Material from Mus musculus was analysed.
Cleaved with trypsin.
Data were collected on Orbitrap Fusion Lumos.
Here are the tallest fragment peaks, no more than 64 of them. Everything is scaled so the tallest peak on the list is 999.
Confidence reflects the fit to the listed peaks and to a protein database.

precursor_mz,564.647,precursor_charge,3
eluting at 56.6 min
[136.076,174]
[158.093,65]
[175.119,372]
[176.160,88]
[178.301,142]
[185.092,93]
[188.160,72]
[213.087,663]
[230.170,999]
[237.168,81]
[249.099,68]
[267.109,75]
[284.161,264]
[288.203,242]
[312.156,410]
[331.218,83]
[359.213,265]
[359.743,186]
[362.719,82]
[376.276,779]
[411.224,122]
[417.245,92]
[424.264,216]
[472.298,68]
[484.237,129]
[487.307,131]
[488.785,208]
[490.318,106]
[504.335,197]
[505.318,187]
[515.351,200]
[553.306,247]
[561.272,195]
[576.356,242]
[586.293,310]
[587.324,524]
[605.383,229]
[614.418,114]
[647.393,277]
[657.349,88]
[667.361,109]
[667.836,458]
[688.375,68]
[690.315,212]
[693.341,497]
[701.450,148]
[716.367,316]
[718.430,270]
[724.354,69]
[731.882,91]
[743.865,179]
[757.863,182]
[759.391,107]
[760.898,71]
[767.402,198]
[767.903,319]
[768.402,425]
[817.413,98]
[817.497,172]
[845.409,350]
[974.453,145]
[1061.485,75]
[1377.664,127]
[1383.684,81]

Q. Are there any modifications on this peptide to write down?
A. Yes: a TMT 6/10/11-plex tag on the N-terminus and a TMT 6/10/11-plex tag on K10.

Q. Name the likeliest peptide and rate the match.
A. (+229.16)-ELDEEESVRK(+229.16) (prob. 0.99)

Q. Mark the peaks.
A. 230.170 is whole tag, 331.218 is a_1, 359.213 is b_1, 359.743 is y_4^2+, 376.276 is y_1, 424.264 is y_5^2+, 472.298 is b_2, 488.785 is y_6^2+, 515.351 is y_2-17, 553.306 is y_7^2+, 587.324 is b_3, 614.418 is y_3-17, 667.361 is y_9^2+, 688.375 is a_4, 701.450 is y_4-17, 716.367 is b_4, 817.413 is a_5, 845.409 is b_5, 974.453 is b_6, 1061.485 is b_7

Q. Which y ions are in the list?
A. y1, y4, y5, y6, y7 and y9.

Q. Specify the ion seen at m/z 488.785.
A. The annotation at m/z 488.785 is y_6^2+, which stands for the last 6 residues (EESVRK), charge 2+.